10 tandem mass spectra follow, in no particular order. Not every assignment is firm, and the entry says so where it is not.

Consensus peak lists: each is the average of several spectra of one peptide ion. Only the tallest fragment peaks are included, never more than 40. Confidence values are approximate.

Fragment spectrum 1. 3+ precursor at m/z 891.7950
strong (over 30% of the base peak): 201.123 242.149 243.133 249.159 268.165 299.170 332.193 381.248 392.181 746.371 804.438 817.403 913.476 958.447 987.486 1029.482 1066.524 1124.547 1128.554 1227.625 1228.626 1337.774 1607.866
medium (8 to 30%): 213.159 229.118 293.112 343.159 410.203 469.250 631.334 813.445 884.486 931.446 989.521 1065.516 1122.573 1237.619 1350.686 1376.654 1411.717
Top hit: EGLQ(deam)FYEVVPVALVVAGTQMATGHR [90%]
Cleavages seen: 6 of 24
Peak identities: int PVA (268.165), int PVAL (381.248), y7-17^2 (392.181), y16^2 (804.438), y9 (958.447), y10 (1029.482), b9 (1066.524), y11 (1128.554), y12 (1227.625), y12+i (1228.626), y14 (1411.717), y16 (1607.866)

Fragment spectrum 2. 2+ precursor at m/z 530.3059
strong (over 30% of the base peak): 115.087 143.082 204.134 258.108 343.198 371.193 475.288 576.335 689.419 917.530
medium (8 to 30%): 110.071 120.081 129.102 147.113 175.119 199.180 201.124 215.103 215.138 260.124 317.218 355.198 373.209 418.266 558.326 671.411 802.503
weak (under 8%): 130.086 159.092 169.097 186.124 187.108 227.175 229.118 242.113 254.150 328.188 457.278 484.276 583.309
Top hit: (carb)-VDIITGTLGK [99%]
Cleavages seen: 9 of 9
Peak identities: a1 (115.087), y1-18 (129.102), y1-17 (130.086), b1 (143.082), y1 (147.113), y2-18 (186.124), y2-17 (187.108), int II-28 (199.180), int DI-28 (201.124), y2 (204.134), int IT (215.138), int II (227.175), int DI (229.118), int TGT-18 (242.113), b2 (258.108), int TGT (260.124), y3 (317.218), a3 (343.198), b3 (371.193), int ITGT (373.209), y4 (418.266), y5-18 (457.278), y5 (475.288), b4 (484.276), y6-18 (558.326), y6 (576.335), y7-18 (671.411), y7 (689.419), y8 (802.503), y9 (917.530)

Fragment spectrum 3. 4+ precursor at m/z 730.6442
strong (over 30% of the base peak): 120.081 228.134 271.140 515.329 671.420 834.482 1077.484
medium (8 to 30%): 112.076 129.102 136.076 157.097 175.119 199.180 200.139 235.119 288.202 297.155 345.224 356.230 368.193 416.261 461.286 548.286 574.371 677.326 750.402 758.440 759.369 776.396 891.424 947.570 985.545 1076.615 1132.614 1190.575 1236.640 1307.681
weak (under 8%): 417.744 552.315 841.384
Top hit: LLPHIPADQFPAQALAC(cam)ELYK(fo)VAGIR [99%]
Cleavages seen: 16 of 25
Peak identities: immonium F (120.081), immonium Y (136.076), y1 (175.119), a2 (199.180), int VAG (228.134), int PH (235.119), int AQA (271.140), y2 (288.202), int PAQ (297.155), y3 (345.224), int PAQA (368.193), y4 (416.261), y7^2 (417.744), b4 (461.286), y5 (515.329), int PAQALA (552.315), b5 (574.371), b6 (671.420), b14^2 (750.402), y7 (834.482), y8 (947.570), b9 (985.545), y9 (1076.615), b10 (1132.614), y10 (1236.640), y11 (1307.681)

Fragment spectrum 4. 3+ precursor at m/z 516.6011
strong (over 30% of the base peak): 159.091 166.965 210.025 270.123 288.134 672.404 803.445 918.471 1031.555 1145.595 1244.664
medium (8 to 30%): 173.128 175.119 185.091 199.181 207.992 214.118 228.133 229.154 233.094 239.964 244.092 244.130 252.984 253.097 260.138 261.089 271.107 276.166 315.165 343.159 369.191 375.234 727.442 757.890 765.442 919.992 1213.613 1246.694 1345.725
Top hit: WTVNLDM(ox)PSLSLR [55%]; else W(ox)TVNLDMPSLSLR [30%]
The peaks do not settle the modification site.
Peak identities (top candidate): immonium W (159.091), y1 (175.119), a2 (260.138), b2-18 (270.123), b2 (288.134), int TVN (315.165), int NLD (343.159), b3-18 (369.191), y3 (375.234), y6 (672.404)

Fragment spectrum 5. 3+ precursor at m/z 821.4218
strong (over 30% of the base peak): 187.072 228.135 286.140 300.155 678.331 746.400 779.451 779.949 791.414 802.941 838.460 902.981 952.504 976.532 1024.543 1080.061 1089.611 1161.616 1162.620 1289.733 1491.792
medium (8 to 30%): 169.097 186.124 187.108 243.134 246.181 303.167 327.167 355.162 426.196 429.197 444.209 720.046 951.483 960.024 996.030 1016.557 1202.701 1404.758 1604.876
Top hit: ADVQGSVEAISDSLLK(cm)LSTDEVK [60%]
Peak identities: b2 (187.072), y2 (246.181), b3 (286.140), int VEA (300.155), y6 (678.331), y7 (791.414), y20-18^2 (1080.061)

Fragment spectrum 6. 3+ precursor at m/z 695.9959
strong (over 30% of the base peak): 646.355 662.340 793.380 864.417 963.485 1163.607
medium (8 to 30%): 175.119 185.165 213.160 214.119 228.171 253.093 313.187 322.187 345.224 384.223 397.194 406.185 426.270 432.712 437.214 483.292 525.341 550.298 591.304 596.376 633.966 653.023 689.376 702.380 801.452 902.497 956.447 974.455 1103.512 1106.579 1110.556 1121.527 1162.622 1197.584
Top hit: IAHDISSYSFVAMAK(cm)AC(cm)R [90%]
Cleavages seen: 6 of 17
Peak identities: y1 (175.119), b3 (322.187), b4 (437.214), b5 (550.298), b9 (974.455), b10-18 (1103.512), b10 (1121.527)

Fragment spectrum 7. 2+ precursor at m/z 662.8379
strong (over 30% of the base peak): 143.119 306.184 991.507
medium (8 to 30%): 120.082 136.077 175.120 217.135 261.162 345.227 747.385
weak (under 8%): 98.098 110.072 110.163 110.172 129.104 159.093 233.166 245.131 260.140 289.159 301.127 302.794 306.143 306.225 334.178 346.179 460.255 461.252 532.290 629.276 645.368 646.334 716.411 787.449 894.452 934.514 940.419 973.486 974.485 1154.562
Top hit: (cam)-LYPFTWDAVR [99%]
Cleavages seen: 8 of 9
Peak identities: immonium F (120.082), immonium Y (136.077), a1 (143.119), immonium W (159.093), y1 (175.120), int PF-28 (217.135), int PF (245.131), a2 (306.184), b2 (334.178), y3 (345.227), int PFT (346.179), y4 (460.255), y5 (646.334), y6 (747.385), y7 (894.452), y8-17 (974.485), y8 (991.507), y9 (1154.562)

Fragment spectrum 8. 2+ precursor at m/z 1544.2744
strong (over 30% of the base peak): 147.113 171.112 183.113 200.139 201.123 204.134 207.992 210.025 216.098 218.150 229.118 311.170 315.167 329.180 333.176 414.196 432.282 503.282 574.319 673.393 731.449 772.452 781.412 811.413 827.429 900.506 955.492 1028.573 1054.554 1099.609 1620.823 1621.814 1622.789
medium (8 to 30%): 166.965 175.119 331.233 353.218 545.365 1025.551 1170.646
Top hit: DIANVKGEQVVNIGSQDM(ox)NDNVWLTLAK [90%]
Cleavages seen: 11 of 27
Peak identities: y1 (147.113), y2-18 (200.139), a2 (201.123), y2 (218.150), b2 (229.118), int KGE (315.167), y3 (331.233), b4 (414.196), y4 (432.282), y5 (545.365), y6 (731.449), b8 (827.429), b9 (955.492), b10 (1054.554)

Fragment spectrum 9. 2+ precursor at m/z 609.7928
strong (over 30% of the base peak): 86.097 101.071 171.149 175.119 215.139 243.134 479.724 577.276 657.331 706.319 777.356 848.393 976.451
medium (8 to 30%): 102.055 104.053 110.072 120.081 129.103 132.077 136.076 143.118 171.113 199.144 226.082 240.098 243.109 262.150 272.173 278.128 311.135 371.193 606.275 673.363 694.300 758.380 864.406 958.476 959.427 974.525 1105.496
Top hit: IEQAAEGLECR [99%]
Cleavages seen: 8 of 10
Peak identities: immonium L/I (86.097), immonium Q (101.071), immonium E (102.055), int GL-28 (143.118), int GL (171.113), y1 (175.119), a2 (215.139), b2 (243.134), y2 (278.128), b3 (371.193), y9-18^2 (479.724), y5 (577.276), y6 (706.319), y7 (777.356), y8 (848.393), y9-17 (959.427), y9 (976.451), y10 (1105.496)

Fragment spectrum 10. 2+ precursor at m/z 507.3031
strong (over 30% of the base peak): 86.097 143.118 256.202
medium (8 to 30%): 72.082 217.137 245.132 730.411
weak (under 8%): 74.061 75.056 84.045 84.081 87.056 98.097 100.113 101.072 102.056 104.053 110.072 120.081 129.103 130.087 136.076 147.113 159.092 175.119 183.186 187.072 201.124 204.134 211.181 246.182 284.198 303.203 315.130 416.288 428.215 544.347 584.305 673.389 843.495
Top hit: (cam)-IIGEQLGVK [99%]
Cleavages seen: 8 of 8
Peak identities: immonium V (72.082), immonium E-18 (84.045), immonium K-17 (84.081), immonium L/I (86.097), immonium Q (101.072), immonium E (102.056), y1-18 (129.103), y1-17 (130.087), a1 (143.118), y1 (147.113), int GE (187.072), y2 (246.182), a2 (256.202), b2 (284.198), y3 (303.203), int GEQ (315.130), y4 (416.288), int IGEQ (428.215), y5 (544.347), y6 (673.389), y7 (730.411), y8 (843.495)

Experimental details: The origin of the sample is Escherichia coli. Peptides were fragmented with HCD.